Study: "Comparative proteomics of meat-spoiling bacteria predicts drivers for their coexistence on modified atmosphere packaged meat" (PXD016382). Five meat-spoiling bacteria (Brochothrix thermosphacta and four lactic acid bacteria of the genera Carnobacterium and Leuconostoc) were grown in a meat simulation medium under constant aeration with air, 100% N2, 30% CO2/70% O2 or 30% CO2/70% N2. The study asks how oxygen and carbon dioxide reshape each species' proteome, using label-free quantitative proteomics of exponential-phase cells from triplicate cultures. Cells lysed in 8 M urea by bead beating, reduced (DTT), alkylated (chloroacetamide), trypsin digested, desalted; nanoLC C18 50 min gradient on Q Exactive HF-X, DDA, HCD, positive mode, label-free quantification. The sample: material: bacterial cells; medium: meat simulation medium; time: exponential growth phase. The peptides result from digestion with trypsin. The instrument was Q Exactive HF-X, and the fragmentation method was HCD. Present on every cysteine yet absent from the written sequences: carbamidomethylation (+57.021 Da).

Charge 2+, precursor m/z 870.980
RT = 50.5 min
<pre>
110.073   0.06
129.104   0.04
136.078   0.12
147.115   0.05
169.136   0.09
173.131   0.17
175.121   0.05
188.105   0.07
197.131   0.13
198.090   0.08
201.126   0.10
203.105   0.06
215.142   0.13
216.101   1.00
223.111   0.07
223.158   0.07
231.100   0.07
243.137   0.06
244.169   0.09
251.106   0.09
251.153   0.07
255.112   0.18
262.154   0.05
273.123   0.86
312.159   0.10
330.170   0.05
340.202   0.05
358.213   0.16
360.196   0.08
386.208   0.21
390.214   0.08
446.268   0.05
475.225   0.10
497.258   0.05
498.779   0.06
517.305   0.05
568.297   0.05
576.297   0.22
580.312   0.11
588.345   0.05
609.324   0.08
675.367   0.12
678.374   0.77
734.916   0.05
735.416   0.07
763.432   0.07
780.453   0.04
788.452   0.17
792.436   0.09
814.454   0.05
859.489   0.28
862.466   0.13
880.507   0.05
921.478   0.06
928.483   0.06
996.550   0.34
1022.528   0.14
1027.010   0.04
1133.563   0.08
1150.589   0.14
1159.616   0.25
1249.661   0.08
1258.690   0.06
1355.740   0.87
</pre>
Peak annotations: 110.073 [Imm-H] | 136.078 [Imm-Y] | 169.136 [internal-PV-CO] | 175.121 [y1] | 188.105 [a2] | 197.131 [internal-PV] | 198.090 [b2-H2O] | 216.101 [b2] | 255.112 [b3-H2O] | 262.154 [y2] | 273.123 [b3] | 358.213 [a4] | 360.196 [internal-PVY] | 386.208 [b4] | 390.214 [y3] | 497.258 [internal-PVYH] | 498.779 [y8++] | 568.297 [internal-PVYHA] | 576.297 [y4] | 580.312 [y9++] | 675.367 [y5] | 678.374 [y11++] | 734.916 [y12++] | 763.432 [y13++] | 788.452 [y6] | 859.489 [y7] | 862.466 [prec-NH3++] | 996.550 [y8] | 1159.616 [y9] | 1258.690 [y10] | 1355.740 [y11]
Interpretation: NTGLPVYHALVWQSR (confidence 90%)
Mods: none; Elemental formula: C80H121N23O21; Calculated mass: 1739.9107 Da; Explained intensity: 73%; Bond coverage: 13 of 14; Organism: Carnobacterium maltaromaticum; Order not shown by the fragments: N1-T2
Probable co-eluting peptide: EISYVQTEGFAAGELK/2 at m/z 871.45, with 147.115 [y1] | 243.137 [b2] | 330.170 [b3] | 446.268 [y4] | 517.305 [y5] | 588.345 [y6] | 735.416 [y7] | 792.436 [y8] | 921.478 [y9] | 1022.528 [y10] | 1150.589 [y11] | 1249.661 [y12]